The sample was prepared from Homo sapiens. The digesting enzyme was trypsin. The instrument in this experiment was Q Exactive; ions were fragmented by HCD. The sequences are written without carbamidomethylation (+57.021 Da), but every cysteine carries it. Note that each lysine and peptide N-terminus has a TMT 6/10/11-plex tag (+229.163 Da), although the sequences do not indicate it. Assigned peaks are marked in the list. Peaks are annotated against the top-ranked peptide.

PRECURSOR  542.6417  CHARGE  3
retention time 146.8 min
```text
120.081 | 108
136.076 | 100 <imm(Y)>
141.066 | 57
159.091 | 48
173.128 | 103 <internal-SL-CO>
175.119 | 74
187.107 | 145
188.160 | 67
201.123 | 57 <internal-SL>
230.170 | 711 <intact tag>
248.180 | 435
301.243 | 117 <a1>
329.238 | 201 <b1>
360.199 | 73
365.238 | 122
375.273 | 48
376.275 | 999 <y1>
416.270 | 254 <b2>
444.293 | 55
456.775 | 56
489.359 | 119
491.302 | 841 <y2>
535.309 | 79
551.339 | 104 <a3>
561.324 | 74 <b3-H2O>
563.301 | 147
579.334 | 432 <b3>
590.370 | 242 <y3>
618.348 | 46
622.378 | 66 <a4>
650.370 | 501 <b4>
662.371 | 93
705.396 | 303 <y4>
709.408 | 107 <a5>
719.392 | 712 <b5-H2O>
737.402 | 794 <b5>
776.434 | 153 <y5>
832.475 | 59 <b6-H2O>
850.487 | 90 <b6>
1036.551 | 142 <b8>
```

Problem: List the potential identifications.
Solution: VSYASLADVDK
Certainty: near certain

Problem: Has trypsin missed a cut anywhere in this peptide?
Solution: None present.